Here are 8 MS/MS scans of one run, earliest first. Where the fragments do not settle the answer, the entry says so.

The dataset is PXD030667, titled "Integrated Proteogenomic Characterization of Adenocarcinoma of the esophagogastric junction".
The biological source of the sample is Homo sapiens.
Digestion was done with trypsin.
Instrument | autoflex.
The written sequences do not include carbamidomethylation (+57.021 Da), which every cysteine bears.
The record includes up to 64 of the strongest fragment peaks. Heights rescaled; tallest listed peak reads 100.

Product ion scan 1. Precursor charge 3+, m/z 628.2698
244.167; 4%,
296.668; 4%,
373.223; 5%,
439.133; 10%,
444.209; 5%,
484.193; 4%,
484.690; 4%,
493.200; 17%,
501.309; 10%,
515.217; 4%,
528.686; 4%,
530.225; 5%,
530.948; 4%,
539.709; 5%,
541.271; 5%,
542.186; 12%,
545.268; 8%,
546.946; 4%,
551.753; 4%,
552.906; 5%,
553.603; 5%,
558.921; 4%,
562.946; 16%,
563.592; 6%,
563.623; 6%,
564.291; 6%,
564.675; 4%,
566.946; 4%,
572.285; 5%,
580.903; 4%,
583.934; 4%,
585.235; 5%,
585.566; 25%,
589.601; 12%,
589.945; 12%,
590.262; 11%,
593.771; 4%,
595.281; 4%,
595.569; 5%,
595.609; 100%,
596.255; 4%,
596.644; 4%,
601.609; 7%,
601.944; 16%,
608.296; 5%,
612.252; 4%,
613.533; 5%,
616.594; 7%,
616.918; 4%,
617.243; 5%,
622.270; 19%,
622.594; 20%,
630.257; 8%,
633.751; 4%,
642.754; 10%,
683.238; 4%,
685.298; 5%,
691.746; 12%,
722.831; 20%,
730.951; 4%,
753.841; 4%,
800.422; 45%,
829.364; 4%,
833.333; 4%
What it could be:
- DRS(ph)PHRSS(ph)PSDTRPK (confidence 80%)
- DRS(ph)PHRS(ph)SPSDTRPK (confidence 5%)
The peaks do not settle the modification site.
Labelled peaks (best match): 244.167 (y(2)), 439.133 (b(3)), 493.200 (b(8)-98(2+)), 501.309 (y(4)), 542.186 (b(8)(2+)), 585.235 (b(10)-98(2+)), 595.609 (p-98(3+)), 622.270 (p-18(3+)), 622.594 (p-17(3+)), 642.754 (b(11)-98(2+)), 683.238 (b(11)-17(2+)), 691.746 (b(11)(2+)), 722.831 (y(12)(2+)), 800.422 (y(7))

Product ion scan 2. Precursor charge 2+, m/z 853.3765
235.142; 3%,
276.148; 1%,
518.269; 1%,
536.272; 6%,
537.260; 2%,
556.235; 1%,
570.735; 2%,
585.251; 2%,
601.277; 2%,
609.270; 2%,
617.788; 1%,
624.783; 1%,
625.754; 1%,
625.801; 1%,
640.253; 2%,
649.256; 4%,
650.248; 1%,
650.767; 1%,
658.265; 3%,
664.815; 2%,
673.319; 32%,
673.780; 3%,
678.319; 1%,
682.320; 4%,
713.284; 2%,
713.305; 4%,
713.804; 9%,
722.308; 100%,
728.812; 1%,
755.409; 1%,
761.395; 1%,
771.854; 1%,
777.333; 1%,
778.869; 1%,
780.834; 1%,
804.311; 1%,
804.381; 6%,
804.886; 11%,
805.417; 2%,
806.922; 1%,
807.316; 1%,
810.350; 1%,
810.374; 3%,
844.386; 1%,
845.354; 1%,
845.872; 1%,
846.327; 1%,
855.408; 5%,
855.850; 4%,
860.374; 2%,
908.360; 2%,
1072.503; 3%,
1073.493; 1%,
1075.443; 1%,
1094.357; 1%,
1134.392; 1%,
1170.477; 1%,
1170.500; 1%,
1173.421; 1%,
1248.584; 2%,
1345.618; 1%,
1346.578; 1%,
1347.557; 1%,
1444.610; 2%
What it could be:
- YVPPSSTDRS(ph)PYEK (confidence 85%)
Theoretical neutral mass: 1704.7396 Da
Labelled peaks: 235.142 (a(2)), 518.269 (y(4)-18), 536.272 (y(4)), 585.251 (PPSSTD internal), 625.754 (b(11)-17(2+)), 673.319 (y(12)-98(2+)), 673.780 (y(11)(2+)), 713.305 (y(12)-18(2+)), 713.804 (y(12)-17(2+)), 722.308 (y(12)(2+)), 761.395 (y(6)-98), 771.854 (y(13)(2+)), 804.381 (p-98(2+)), 804.886 (p-98(2+) M+1), 844.386 (p-18(2+)), 1072.503 (b(10)-98), 1075.443 (y(8)), 1170.477 (b(10)), 1248.584 (y(11)-98), 1345.618 (y(12)-98), 1346.578 (y(11))

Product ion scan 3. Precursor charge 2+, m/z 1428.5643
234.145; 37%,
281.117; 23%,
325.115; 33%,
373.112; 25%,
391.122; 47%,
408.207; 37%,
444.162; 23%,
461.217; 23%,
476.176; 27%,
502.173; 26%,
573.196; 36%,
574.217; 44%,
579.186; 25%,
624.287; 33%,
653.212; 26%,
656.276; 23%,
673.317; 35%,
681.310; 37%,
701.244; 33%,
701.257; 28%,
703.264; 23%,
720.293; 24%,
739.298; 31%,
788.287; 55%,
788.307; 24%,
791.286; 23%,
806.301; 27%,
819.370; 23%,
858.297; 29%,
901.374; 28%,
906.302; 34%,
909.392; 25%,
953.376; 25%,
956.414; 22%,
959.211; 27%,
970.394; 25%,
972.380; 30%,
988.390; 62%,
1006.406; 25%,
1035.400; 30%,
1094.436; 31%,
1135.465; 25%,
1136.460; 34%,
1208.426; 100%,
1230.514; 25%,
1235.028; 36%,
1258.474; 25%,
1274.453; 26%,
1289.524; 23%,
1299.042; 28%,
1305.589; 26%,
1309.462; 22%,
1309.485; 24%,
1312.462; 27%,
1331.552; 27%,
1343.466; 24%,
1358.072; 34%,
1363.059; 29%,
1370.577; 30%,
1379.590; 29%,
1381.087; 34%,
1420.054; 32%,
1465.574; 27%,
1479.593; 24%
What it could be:
- ENM(ox)AQESSIQEQGVTSNTS(ph)DSESSSK (confidence 85%)
Theoretical neutral mass: 2855.1288 Da
Labelled peaks: 234.145 (y(2)), 373.112 (b(3)-18), 391.122 (b(3)), 408.207 (y(4)), 444.162 (b(4)-18), 476.176 (M(ox)AQE internal), 573.196 (b(5)-17), 624.287 (y(6)), 701.257 (b(6)-18), 739.298 (y(7)), 788.287 (b(7)-18), 788.307 (y(15)-18(2+)), 806.301 (b(7)), 906.302 (y(8)), 909.392 (y(9)-98), 988.390 (b(9)-18), 1006.406 (b(9)), 1208.426 (y(11)), 1309.485 (y(12)), 1379.590 (p-98(2+)), 1420.054 (p-17(2+)), 1465.574 (y(14))

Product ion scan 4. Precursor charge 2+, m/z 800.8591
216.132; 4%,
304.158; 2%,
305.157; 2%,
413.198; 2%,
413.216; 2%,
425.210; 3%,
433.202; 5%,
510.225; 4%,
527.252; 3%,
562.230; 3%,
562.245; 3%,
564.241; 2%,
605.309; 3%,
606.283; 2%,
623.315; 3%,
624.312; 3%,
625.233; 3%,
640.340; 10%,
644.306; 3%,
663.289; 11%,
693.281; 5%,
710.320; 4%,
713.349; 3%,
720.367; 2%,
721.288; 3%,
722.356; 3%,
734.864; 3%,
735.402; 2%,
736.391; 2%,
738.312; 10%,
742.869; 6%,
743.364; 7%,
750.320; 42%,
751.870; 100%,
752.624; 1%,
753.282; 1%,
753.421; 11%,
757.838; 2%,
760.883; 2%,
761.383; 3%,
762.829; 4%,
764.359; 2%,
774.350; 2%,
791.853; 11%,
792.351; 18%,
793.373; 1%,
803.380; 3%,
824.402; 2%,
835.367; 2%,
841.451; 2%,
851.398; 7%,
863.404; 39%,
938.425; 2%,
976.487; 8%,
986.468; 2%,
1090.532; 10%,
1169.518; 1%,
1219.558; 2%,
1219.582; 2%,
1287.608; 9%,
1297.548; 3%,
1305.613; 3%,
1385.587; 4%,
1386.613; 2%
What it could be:
- SKS(ph)QNILSTEEER (confidence 99%)
Theoretical neutral mass: 1599.7141 Da
Labelled peaks: 216.132 (b(2)), 304.158 (y(2)), 413.216 (b(4)-98), 433.202 (y(3)), 527.252 (b(5)-98), 562.245 (y(4)), 625.233 (b(5)), 640.340 (b(6)-98), 644.306 (y(11)-98(2+)), 663.289 (y(5)), 710.320 (a(6)), 721.288 (b(6)-17), 738.312 (b(6)), 750.320 (y(6)), 751.870 (p-98(2+)), 753.421 (b(7)-98), 791.853 (p-18(2+)), 792.351 (p-17(2+)), 851.398 (b(7)), 863.404 (y(7)), 938.425 (b(8)), 976.487 (y(8)), 1090.532 (y(9)), 1287.608 (y(11)-98), 1297.548 (b(11)), 1385.587 (y(11))

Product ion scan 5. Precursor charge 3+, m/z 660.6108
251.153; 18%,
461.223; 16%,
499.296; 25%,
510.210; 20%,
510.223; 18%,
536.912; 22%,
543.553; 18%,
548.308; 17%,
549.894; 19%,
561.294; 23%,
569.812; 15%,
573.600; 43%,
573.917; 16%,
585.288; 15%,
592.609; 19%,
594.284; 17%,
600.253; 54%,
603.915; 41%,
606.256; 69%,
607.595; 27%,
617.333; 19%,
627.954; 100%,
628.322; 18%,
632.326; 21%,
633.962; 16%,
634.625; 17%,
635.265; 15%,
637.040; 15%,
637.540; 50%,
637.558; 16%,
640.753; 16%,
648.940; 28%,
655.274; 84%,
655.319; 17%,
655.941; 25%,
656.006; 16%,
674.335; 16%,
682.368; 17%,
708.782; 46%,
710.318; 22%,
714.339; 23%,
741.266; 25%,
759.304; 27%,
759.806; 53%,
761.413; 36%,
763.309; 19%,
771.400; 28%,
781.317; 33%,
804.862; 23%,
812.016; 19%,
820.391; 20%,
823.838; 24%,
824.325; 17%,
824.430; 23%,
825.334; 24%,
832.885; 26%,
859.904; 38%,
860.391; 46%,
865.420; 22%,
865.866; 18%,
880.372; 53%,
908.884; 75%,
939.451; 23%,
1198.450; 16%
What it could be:
- YGLETHMETHS(ph)DNPLR (confidence 98%)
Theoretical neutral mass: 1978.8244 Da
Labelled peaks: 461.223 (y(8)-98(2+)), 499.296 (y(4)), 510.223 (y(8)(2+)), 600.253 (b(10)(2+)), 606.256 (y(15)(3+)), 627.954 (p-98(3+)), 708.782 (y(11)(2+)), 710.318 (y(12)-98(2+)), 741.266 (b(12)(2+)), 759.304 (y(12)(2+)), 763.309 (y(6)-18), 781.317 (y(6)), 820.391 (y(7)-98), 823.838 (y(13)(2+)), 859.904 (y(15)-98(2+)), 880.372 (y(14)(2+)), 908.884 (y(15)(2+))

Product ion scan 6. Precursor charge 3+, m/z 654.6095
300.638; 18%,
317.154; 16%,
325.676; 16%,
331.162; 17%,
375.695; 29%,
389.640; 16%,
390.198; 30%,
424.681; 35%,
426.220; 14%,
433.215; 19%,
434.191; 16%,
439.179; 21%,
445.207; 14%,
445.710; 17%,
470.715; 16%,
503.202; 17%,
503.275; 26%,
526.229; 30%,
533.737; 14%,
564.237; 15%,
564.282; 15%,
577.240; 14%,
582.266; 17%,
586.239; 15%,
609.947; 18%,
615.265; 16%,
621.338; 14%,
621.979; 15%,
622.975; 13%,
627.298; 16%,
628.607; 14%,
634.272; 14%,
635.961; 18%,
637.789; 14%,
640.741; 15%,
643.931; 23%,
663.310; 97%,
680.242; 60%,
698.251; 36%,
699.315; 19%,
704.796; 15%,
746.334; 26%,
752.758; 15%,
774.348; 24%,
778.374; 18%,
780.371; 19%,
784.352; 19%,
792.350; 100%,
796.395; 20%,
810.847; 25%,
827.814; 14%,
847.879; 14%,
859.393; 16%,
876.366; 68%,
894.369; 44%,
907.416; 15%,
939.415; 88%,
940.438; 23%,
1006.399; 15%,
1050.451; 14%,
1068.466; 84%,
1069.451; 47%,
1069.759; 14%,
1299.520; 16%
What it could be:
- EASRSS(ph)PVEFECINEK (confidence 60%)
- EAS(ph)RSSPVEFECINEK (confidence 25%)
- EASRS(ph)SPVEFECINEK (confidence 10%)
The peaks do not settle the modification site.
Labelled peaks (best match): 300.638 (b(6)-98(2+)), 389.640 (b(7)-17(2+)), 390.198 (y(3)), 439.179 (b(8)-17(2+)), 503.202 (b(9)-18(2+)), 503.275 (y(4)), 526.229 (y(8)-17(2+)), 577.240 (b(10)-17(2+)), 663.310 (y(5)), 680.242 (b(6)-18), 698.251 (b(6)), 774.348 (y(6)-18), 792.350 (y(6)), 796.395 (b(8)-98), 859.393 (b(15)-98(2+)), 876.366 (b(8)-18), 894.369 (b(8)), 939.415 (y(7)), 1006.399 (b(9)-17), 1050.451 (y(8)-18), 1068.466 (y(8)), 1299.520 (b(11))

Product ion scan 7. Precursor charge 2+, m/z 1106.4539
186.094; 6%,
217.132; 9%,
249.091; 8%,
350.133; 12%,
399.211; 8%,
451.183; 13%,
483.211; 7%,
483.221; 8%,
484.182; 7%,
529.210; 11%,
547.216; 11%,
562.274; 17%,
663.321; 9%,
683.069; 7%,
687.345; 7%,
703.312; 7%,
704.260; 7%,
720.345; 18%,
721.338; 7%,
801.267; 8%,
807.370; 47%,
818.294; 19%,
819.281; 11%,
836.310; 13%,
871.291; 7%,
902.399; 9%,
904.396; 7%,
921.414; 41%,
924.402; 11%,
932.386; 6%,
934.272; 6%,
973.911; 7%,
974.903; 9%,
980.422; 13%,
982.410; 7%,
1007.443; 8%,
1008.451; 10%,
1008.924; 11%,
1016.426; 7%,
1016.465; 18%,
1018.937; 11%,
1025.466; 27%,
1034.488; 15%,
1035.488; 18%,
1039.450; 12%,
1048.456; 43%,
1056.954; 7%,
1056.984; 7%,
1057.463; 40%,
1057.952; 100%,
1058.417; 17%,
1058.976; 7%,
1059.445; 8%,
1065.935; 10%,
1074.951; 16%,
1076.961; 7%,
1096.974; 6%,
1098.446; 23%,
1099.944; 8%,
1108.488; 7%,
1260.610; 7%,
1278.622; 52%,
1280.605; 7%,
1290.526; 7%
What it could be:
- TM(ox)TTNSS(ph)DPFLNSGTYHSR (confidence 60%)
- TM(ox)TTNS(ph)SDPFLNSGTYHSR (confidence 35%)
The peaks do not settle the modification site.
Labelled peaks (best match): 249.091 (b(2)), 350.133 (b(3)), 399.211 (y(3)), 451.183 (b(4)), 547.216 (b(5)-18), 562.274 (y(4)), 663.321 (y(5)), 703.312 (y(6)-17), 720.345 (y(6)), 807.370 (y(7)), 836.310 (b(8)-98), 904.396 (y(8)-17), 921.414 (y(8)), 934.272 (b(8)), 973.911 (y(17)-17(2+)), 982.410 (y(17)(2+)), 1034.488 (y(9)), 1035.488 (y(9) M+1), 1057.463 (p-98(2+)), 1260.610 (y(11)-18), 1278.622 (y(11))

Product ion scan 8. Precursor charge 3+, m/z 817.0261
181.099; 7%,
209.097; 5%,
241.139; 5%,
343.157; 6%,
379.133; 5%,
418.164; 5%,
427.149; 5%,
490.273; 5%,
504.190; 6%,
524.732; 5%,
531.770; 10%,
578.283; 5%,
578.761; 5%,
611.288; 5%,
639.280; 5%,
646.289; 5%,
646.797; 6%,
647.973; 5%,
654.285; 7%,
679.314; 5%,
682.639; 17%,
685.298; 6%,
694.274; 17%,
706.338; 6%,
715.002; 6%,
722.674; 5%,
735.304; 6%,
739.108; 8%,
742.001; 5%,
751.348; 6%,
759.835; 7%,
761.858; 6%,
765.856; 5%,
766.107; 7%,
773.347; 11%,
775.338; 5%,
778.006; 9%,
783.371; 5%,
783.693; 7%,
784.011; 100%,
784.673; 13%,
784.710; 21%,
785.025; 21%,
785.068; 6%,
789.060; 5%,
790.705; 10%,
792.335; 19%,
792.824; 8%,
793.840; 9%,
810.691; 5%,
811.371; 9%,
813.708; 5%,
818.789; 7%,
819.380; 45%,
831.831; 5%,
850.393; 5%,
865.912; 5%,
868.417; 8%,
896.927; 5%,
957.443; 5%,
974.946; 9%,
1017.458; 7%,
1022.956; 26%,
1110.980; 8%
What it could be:
- MPGMSPANPSLHS(ph)PVPDASHSPR (confidence 40%)
- MPGMSPANPS(ph)LHSPVPDASHSPR (confidence 10%)
The peaks do not settle the modification site.
Labelled peaks (best match): 504.190 (b(5)), 531.770 (y(10)(2+)), 694.274 (b(13)(2+)), 751.348 (y(7)-18), 773.347 (y(22)(3+)), 775.338 (y(14)-17(2+)), 792.335 (b(15)(2+)), 1110.980 (y(21)(2+))